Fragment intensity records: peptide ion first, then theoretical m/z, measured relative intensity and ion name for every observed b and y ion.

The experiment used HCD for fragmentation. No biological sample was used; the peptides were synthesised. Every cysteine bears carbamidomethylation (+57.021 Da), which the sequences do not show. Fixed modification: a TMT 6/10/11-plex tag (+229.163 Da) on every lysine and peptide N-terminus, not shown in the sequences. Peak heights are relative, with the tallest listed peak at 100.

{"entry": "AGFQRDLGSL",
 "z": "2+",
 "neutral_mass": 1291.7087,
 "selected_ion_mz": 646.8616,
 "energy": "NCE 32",
 "data": [[132.102, 12, "y1"], [219.134, 19, "y2"], [276.155, 10, "y3"], [301.207, 43, "b1"], [358.229, 21, "b2"], [395.232, 22, "b5²⁺"], [452.746, 100, "b6²⁺"], [505.297, 35, "b3"], [509.288, 17, "b7²⁺"], [537.798, 15, "b8²⁺"], [581.314, 44, "b9²⁺"], [633.356, 35, "b4"], [660.367, 17, "y6"], [788.426, 12, "y7"], [935.495, 21, "y8"], [992.516, 82, "y9"]]}

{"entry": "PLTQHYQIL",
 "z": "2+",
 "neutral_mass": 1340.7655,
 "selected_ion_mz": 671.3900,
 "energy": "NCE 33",
 "data": [[132.102, 3, "y1"], [245.186, 2, "y2"], [373.245, 2, "y3"], [403.740, 47, "b5²⁺"], [440.307, 3, "b2"], [485.271, 38, "b6²⁺"], [541.355, 3, "b3"], [549.301, 100, "b7²⁺"], [605.843, 17, "b8²⁺"], [669.413, 26, "b4"], [673.367, 1, "y5"], [806.472, 18, "b5"], [969.536, 7, "b6"]]}

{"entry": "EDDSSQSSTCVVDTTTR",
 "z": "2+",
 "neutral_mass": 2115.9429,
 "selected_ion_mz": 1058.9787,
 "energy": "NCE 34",
 "data": [[175.119, 18, "y1"], [276.167, 5, "y2"], [359.213, 17, "b1"], [377.214, 7, "y3"], [474.240, 38, "b2"], [478.262, 100, "y4"], [589.267, 75, "b3"], [593.289, 13, "y5"], [676.299, 10, "b4"], [692.357, 7, "y6"], [763.331, 9, "b5"], [791.426, 5, "y7"], [891.389, 14, "b6"], [951.456, 6, "y8"], [978.421, 9, "b7"], [1052.504, 5, "y9"], [1065.453, 6, "b8"], [1139.536, 7, "y10"], [1166.501, 5, "b9"], [1226.568, 10, "y11"], [1326.532, 6, "b10"], [1354.627, 4, "y12"], [1425.600, 6, "b11"], [1441.659, 5, "y13"], [1524.669, 4, "b12"], [1528.691, 20, "y14"], [1639.695, 13, "b13"], [1643.718, 6, "y15"], [1758.745, 3, "y16"]]}